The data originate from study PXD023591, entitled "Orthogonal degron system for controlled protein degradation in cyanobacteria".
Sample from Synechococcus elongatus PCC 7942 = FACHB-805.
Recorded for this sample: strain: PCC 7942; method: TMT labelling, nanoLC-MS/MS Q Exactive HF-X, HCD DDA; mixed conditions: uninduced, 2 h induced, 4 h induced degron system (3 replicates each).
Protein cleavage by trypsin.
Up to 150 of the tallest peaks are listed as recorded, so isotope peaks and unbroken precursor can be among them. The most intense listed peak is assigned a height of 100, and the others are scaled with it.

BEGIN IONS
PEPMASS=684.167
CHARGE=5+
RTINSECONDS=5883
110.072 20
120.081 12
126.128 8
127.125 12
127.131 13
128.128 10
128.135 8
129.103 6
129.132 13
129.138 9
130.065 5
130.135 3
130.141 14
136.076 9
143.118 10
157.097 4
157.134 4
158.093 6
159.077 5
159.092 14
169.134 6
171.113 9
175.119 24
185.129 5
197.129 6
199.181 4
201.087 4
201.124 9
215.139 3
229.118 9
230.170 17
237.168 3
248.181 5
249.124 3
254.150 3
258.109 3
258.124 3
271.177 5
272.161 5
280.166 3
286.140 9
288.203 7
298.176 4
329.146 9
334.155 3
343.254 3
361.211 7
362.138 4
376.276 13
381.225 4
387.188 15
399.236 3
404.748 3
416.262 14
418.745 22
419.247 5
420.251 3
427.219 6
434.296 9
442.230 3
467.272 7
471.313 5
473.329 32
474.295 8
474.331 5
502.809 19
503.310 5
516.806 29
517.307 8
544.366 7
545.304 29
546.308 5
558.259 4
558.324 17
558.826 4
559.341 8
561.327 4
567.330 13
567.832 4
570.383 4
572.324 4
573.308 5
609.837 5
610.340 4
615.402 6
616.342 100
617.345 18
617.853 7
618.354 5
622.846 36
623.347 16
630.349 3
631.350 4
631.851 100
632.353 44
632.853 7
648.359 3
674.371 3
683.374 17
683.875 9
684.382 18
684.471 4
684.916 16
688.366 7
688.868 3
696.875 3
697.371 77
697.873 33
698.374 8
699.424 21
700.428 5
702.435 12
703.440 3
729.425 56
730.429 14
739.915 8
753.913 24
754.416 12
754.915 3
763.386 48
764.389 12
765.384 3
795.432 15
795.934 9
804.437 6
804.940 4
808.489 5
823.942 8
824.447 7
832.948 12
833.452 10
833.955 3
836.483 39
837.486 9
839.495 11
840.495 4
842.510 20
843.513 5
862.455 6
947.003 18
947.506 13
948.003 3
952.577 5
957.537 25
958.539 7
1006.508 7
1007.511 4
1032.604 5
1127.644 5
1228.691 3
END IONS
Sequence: (+229.16)-MISSDVSGVEFWALNTDAQALLHSAAPK(+229.16)
Confidence in the match: confident, 99%
Modifications: a TMT 6/10/11-plex tag on the N-terminus and a TMT 6/10/11-plex tag on K28
Chemical formula: C147[13C]8H244N36[15N]2O46S
Backbone bonds with an ion: 14 of 27
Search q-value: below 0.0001
Protein: Cell division protein FtsZ (ftsZ, O85785)
Location: 56-83
Peak assignments: b5 763.39 | y2 473.33 | imm H 110.07 | tag ion 230.17 | imm W 159.09 | reporter 130.14 | reporter 127.13 | y1 376.28 | reporter 129.13 | imm F 120.08 | y5 702.44 | reporter 127.13 | b5 iso1 764.39 | y6 839.50 | reporter 128.13 | reporter 129.14 | reporter 126.13 | reporter 128.14 | b2 474.30 | y3 544.37 | b8 1006.51 | b1 361.21 | b6 862.46 | y20(3+) 804.44 | y4 615.40 | y2 iso1 474.33 | y7 952.58 | b3 561.33 | b8 iso1 1007.51 | y6 iso1 840.50 | reporter 130.14 | b4-18 630.35 | b4 648.36 | y5 iso1 703.44 | y2(2+) 237.17
Probable co-eluting peptide: (+229.16)-IQVEHPVTEMITGLDLIAEQIR (4+), giving y1 175.12 | y2 288.20 | y3 416.26 | b2 471.31 | y4 545.30 | b3 570.38 | y5 616.34 | b4 699.42 | y6 729.43 | b5 836.48 | y7 842.51 | y8 957.54 | b7 1032.60 | y10 1127.64 | y11 1228.69